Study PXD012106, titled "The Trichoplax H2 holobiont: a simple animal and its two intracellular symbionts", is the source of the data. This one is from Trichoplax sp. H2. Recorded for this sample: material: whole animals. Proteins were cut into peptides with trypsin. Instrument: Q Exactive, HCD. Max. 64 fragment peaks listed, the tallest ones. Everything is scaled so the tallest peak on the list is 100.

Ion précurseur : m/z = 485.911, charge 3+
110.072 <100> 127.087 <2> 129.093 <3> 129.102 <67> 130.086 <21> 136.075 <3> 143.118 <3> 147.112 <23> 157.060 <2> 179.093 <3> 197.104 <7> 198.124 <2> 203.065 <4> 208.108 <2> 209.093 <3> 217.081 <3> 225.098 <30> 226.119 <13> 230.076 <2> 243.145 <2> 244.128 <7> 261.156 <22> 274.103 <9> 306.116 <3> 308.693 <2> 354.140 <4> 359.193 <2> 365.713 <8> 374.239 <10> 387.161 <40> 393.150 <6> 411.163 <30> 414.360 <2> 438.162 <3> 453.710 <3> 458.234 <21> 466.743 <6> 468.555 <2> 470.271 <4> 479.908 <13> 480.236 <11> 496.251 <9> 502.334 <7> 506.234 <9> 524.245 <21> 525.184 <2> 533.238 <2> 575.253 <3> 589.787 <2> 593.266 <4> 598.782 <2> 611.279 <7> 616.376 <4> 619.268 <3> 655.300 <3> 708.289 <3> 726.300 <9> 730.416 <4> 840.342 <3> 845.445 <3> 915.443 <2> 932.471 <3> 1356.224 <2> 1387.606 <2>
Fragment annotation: 147.11 y1 +K, 261.16 y2 +N, 374.24 y3 +I, 502.33 y4 +K, 616.38 y5 +N, 308.69 y5++, 730.42 y6 +N, 365.71 y6++, 845.45 y7 +D, 932.47 y8 +S, 466.74 y8++, 225.10 b2 +HS, 354.14 b3 +E, 411.16 b4 +G, 524.25 b5 +L, 611.28 b6 +S, 726.30 b7 +D, 840.34 b8 +N, 129.10 y1-H2O, 130.09 y1-NH3, 243.15 y2-H2O, 244.13 y2-NH3, 915.44 y8-NH3, 458.23 y8-NH3++, 393.15 b4-H2O, 506.23 b5-H2O, 593.27 b6-H2O, 708.29 b7-H2O, 533.24 b10-NH3++, 197.10 a2, 496.25 a5, 479.91 p-H2O+++, 480.24 p-NH3+++, 203.07 int(SD), 217.08 int(SE), 230.08 int(DN), 274.10 int(SEG), 470.27 int(NNKI), 110.07 imm H
Candidate peptides:
- HSEGLSDNNKINK 99%
Molecular formula: C59H98N20O23
Monoisotopic mass: 1454.7114 Da
From protein: Vesicle-associated membrane protein 7 (TRIADDRAFT_30367, B3S793)
Protein positions: 117-129
Neutral mass: 1454.711 Da
Residues the ladder does not order: H1-S2